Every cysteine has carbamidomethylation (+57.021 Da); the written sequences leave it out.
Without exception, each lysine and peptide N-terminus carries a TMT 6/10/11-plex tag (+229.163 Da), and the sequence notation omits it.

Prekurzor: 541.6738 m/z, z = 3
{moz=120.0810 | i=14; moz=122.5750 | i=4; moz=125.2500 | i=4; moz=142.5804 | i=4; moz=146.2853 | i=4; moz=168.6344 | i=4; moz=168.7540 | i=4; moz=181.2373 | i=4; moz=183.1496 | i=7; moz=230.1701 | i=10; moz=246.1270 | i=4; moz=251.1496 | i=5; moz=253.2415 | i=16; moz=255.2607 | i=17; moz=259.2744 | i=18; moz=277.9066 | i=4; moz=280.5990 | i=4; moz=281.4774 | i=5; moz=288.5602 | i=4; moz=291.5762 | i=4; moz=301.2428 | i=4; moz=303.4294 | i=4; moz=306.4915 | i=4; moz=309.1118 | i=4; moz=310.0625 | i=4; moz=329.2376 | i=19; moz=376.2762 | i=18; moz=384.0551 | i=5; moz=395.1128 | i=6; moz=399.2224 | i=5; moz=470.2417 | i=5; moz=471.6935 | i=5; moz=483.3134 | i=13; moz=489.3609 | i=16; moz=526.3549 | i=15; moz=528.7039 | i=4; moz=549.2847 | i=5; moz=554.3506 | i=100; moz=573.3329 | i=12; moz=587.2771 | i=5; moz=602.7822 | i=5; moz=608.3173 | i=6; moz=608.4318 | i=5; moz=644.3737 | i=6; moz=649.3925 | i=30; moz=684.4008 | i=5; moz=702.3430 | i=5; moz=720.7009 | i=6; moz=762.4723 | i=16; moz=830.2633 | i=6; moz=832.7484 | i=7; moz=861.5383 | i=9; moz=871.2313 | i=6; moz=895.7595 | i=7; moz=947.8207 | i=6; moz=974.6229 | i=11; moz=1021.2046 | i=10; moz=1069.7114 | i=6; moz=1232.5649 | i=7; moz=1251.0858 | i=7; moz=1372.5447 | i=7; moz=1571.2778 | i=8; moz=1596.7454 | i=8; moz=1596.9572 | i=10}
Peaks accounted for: 376.2762 is y1; 489.3609 is y2; 649.3925 is y3; 762.4723 is y4; 329.2376 is b1; 483.3134 is b3; 554.3506 is b4; 861.5383 is b7; 974.6229 is b8; 301.2428 is a1; 526.3549 is a4; 230.1701 is intact tag
Top candidate: VPGAPPILCLK, 0.99
Elemental formula: C70[13C]8H133N15[15N]2O17S
Monoisotopic mass: 1621.9995 Da
Precursor mass error: +0.0 ppm
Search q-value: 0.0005
Protein: Selenoprotein F/M domain-containing protein (MGAL_10B046878, A0A8B6G4G0)
Residues: 24-34
Taxon: Mytilus galloprovincialis
Order not shown by the fragments: P2-G3, P5-I7

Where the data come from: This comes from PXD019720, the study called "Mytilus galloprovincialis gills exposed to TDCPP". Derived from Mytilus galloprovincialis. Recorded for this sample: run type: fraction series; material: gills; mixed conditions: control, solvent control (acetone) and TDCPP 10 µg/L at 7 and 28 days; extract: high pH reversed-phase peptide fraction; fraction: fraction 8. The digestion used trypsin. For these measurements the instrument was LTQ Orbitrap Elite.